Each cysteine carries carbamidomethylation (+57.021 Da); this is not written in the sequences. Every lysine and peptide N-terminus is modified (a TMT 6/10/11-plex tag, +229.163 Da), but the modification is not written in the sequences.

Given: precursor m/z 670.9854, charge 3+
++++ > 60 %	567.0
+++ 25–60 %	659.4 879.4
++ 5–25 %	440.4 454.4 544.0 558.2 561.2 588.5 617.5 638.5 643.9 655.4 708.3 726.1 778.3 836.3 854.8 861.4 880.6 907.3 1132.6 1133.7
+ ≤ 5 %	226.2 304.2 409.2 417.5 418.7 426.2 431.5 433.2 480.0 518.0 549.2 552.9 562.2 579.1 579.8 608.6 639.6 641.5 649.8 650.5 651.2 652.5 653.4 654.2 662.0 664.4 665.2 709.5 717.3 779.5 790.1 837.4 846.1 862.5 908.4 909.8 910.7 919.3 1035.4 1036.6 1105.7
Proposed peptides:
1. GYVDNTPQAQM(ox)QEER 99%
Modifications: oxidation on M11
Chemical formula: C80[13C]4H132N23[15N]O31S
Matched intensity: 64%
Cleavages seen: 11 of 14
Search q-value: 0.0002
Protein's organism: Paratrimastix pyriformis
Observed mass: 2009.934 Da
Residues whose order the peaks leave open: G1-V3, E14-R15
What each peak is: 304.2 -> y2, 433.2 -> y3, 440.4 -> b6++, 454.4 -> y7++, 544.0 -> b8-H2O++, 549.2 -> b3, 552.9 -> b8++, 558.2 -> y9-NH3++ or y9-H2O++, 561.2 -> y4, 562.2 -> y4 isotope, 567.0 -> y9++, 588.5 -> b9++, 617.5 -> y10++, 664.4 -> b4, 708.3 -> y5, 709.5 -> y5 isotope, 726.1 -> b11++, 778.3 -> b5, 779.5 -> b5 isotope, 836.3 -> y6, 837.4 -> y6 isotope, 861.4 -> b6-H2O, 862.5 -> b6-H2O isotope, 879.4 -> b6, 907.3 -> y7, 908.4 -> y7 isotope, 1035.4 -> y8, 1036.6 -> y8 isotope, 1132.6 -> y9, 1133.7 -> y9 isotope

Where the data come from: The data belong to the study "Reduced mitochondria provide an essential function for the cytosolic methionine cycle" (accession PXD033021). The sample originates from Paratrimastix pyriformis. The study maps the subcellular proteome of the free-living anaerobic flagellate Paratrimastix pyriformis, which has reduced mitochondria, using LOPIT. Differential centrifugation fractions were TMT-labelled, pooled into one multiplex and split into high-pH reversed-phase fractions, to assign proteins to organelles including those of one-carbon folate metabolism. Sample details: material: cells; tmt channels: differential centrifugation subcellular fractions (LOPIT). Proteolytic enzyme: trypsin. For these measurements the instrument was Orbitrap Fusion and fragmentation was done by CID. Expect fragment mass errors of up to 0.5 m/z.